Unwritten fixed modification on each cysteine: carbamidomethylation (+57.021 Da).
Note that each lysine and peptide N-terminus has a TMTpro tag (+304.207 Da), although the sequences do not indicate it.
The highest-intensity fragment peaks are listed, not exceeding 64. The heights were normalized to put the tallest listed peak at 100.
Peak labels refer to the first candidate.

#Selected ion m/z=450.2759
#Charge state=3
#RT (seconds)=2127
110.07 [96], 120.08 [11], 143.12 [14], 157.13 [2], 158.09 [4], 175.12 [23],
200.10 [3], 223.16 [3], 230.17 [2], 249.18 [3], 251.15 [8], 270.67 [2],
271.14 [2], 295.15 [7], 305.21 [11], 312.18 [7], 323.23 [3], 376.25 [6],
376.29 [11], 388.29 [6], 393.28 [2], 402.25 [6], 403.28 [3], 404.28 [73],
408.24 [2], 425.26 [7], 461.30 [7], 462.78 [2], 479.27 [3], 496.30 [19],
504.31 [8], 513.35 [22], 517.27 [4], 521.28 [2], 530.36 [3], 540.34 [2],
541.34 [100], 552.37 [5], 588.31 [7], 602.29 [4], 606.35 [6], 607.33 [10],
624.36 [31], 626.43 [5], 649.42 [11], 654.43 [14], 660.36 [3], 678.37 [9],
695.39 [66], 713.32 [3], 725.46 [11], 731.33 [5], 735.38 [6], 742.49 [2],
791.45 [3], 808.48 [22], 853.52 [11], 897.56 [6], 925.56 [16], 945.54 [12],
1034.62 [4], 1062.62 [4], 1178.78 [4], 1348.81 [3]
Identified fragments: 175.12 (y1), 312.18 (y2), 425.26 (y3), 496.30 (y4), 624.36 (y5), 695.39 (y6), 808.48 (y7), 945.54 (y8), 404.28 (b1), 541.34 (b2), 654.43 (b3), 725.46 (b4), 853.52 (b5), 462.78 (b6^2), 158.09 (y1-17), 295.15 (y2-17), 408.24 (y3-17), 479.27 (y4-17), 607.33 (y5-17), 678.37 (y6-17), 791.45 (y7-17), 376.29 (a1), 513.35 (a2), 626.43 (a3), 1348.81 (precursor), 200.10 (internal-AQ), 271.14 (internal-AQA), 110.07 (Imm-H), 305.21 (whole tag)
Peptide call: VHLAQALHR (99%)
Elemental formula: C54[13C]7H102N18[15N]2O14; Error: -0.1 ppm; Backbone bonds with an ion: 8 of 8; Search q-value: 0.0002; Source protein: Exportin-2 (Cse1l, A0ABK0L107); Protein positions: 926-934; Organism: Rattus norvegicus; Precursor neutral mass: 1347.806 Da

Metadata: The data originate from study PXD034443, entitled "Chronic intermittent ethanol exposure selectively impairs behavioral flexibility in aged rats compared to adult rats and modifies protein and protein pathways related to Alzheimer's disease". Organism: Rattus norvegicus. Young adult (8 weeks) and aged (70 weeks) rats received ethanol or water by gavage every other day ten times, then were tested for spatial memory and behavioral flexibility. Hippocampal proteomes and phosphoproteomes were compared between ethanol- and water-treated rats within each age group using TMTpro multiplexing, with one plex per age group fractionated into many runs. Sample conditions: material: hippocampus; time: young adult (8 weeks old at start); tmt mix: ethanol gavage and water gavage rats; fraction: 12. The protein sample was treated with trypsin for digestion. MS used: Q Exactive HF.